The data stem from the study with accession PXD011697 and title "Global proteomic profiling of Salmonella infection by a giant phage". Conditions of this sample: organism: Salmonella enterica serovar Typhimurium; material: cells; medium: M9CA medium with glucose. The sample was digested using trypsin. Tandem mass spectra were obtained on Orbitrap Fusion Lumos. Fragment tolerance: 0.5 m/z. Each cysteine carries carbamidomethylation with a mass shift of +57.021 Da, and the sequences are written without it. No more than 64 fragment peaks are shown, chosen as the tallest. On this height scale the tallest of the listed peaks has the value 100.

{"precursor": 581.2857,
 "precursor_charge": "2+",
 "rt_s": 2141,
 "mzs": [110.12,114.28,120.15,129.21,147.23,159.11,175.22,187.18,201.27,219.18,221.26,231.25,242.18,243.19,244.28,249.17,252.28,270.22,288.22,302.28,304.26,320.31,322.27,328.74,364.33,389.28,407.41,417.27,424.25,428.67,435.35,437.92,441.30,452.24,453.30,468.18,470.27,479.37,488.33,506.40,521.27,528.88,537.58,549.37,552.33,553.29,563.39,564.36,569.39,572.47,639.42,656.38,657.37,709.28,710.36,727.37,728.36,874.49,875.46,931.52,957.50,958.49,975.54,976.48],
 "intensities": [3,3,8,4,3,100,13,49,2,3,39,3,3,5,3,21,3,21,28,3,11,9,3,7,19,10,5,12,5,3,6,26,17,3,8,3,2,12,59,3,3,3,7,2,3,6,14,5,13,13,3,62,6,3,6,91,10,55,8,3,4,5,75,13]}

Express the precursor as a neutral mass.
Evaluating 2 × (m/z − 1.00728) gives 1160.557 Da.

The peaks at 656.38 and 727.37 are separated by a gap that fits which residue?
The residue matching the gap of 70.99 is alanine (A), residue mass 71.04.

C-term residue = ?
Arginine (R)

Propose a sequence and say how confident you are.
SVTFASQHER (confidence 0.99)

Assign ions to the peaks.
ion	m/z
y1	175.22
y2	304.26
y3	441.30
y4	569.39
y5	656.38
y5++	328.74
y6	727.37
y6++	364.33
y7	874.49
y7++	437.92
y8	975.54
b2	187.18
b3	288.22
b4	435.35
b5	506.40
y3-NH3	424.25
y4-NH3	552.33
y5-NH3	639.42
y6-NH3	710.36
y8-H2O	957.50
y8-NH3	958.49
y8-H2O++	479.37
b3-H2O	270.22
b4-H2O	417.27
a2	159.11
y8++ or b5-H2O	488.33
precursor-H2O++	572.47
immonium H	110.12
immonium F	120.15
y5 iso1	657.37
y6 iso1	728.36
y7 iso1	875.46
y8 iso1	976.48

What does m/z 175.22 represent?
The signal at m/z 175.22 is annotated y1: the last residue (R), charge 1+.